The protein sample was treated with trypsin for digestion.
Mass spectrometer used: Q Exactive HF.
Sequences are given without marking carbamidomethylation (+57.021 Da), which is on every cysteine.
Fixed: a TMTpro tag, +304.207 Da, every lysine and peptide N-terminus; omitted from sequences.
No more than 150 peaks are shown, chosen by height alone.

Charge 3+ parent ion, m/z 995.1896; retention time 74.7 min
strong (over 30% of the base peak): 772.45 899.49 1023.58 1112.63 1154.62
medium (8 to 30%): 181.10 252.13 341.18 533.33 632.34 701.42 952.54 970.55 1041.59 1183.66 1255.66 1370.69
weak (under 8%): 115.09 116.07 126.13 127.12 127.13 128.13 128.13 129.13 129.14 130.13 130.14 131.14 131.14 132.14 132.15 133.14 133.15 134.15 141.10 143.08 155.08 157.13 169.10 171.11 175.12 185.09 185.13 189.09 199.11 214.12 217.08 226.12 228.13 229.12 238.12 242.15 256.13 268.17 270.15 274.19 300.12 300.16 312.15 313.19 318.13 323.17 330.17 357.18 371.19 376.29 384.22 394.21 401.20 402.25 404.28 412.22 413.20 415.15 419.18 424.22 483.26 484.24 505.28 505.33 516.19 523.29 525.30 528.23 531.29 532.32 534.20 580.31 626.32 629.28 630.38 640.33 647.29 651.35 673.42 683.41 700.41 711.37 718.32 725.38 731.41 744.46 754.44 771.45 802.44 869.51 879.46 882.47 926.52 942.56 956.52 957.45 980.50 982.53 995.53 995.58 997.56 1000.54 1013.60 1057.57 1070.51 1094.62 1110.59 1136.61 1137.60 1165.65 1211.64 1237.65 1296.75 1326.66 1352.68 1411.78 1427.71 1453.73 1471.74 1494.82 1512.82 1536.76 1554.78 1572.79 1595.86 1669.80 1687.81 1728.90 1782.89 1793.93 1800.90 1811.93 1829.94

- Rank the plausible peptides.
  VEPAAPTAAALDTTDTPGTPAVTEQVR
Chance of being right: 0.99
Other candidates: nothing close

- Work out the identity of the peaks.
  115.09 AA-CO internal; 126.13 tag reporter; 127.12 tag reporter; 127.13 tag reporter; 128.13 tag reporter; 128.13 tag reporter; 129.13 tag reporter; 129.14 tag reporter; 130.13 tag reporter; 130.14 tag reporter; 131.14 tag reporter; 131.14 tag reporter; 132.14 tag reporter; 132.15 tag reporter; 133.14 tag reporter; 133.15 tag reporter; 134.15 tag reporter; 141.10 PA-CO internal; 143.08 AA internal; 155.08 PG internal; 157.13 AL-CO internal; 169.10 PA internal; 171.11 AV internal; 175.12 y(1)+; 181.10 PT-H2O internal; 185.13 AL internal; 189.09 DT-CO internal; 199.11 PT internal; 214.12 AAA internal; 217.08 DT internal; 228.13 QV internal; 229.12 LD internal; 238.12 TPG-H2O internal; 252.13 APT-H2O internal; 256.13 TPG internal; 268.17 PAV internal; 270.15 APT internal; 274.19 y(2)+; 300.12 DTT-H2O internal; 300.16 ALD internal; 312.15 LDT-H2O internal; 318.13 DTT internal; 330.17 LDT internal; 341.18 AAPT internal; 357.18 EQV internal; 371.19 AALD internal; 376.29 a(1)+; 401.20 ALDT internal; 402.25 y(3)+; 404.28 b(1)+; 412.22 PTAAA internal; 419.18 TTDT internal; 424.22 PGTPA internal; 505.33 a(2)+; 523.29 PGTPAV internal; 525.30 PTAAAL internal; 531.29 y(4)+; 533.33 b(2)+; 626.32 PAVTEQ internal; 630.38 b(3)+; 632.34 y(5)+; 673.42 a(4)+; 683.41 b(4)-H2O+; 701.42 b(4)+; 731.41 y(6)+; 744.46 a(5)+; 754.44 b(5)-H2O+; 772.45 b(5)+; 802.44 y(7)+; 869.51 b(6)+; 882.47 y(8)-NH3+; 899.49 y(8)+; 942.56 a(7)+; 952.54 b(7)-H2O+; 970.55 b(7)+; 982.53 y(9)-H2O+; 1000.54 y(9)+; 1013.60 a(8)+; 1023.58 b(8)-H2O+; 1041.59 b(8)+; 1057.57 y(10)+; 1094.62 b(9)-H2O+; 1112.63 b(9)+; 1136.61 y(11)-H2O+; 1154.62 y(11)+; 1165.65 b(10)-H2O+; 1183.66 b(10)+; 1237.65 y(12)-H2O+; 1255.66 y(12)+; 1296.75 b(11)+; 1352.68 y(13)-H2O+; 1370.69 y(13)+; 1411.78 b(12)+; 1453.73 y(14)-H2O+; 1471.74 y(14)+; 1494.82 b(13)-H2O+; 1512.82 b(13)+; 1554.78 y(15)-H2O+; 1572.79 y(15)+; 1595.86 b(14)-H2O+; 1669.80 y(16)-H2O+; 1687.81 y(16)+; 1728.90 b(15)+; 1782.89 y(17)-H2O+; 1800.90 y(17)+; 1811.93 b(16)-H2O+; 1829.94 b(16)+

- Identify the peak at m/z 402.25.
  The m/z 402.25 peak is y(3)+, meaning the last 3 residues (QVR), charge 1+.

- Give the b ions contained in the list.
  b1, b2, b3, b4, b5, b6, b7, b8, b9, b10, b11, b12, b13, b15 and b16.

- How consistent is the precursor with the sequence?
  Theory gives m/z 995.1896; the error is then 0.0 ppm.

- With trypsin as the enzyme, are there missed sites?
  No missed sites.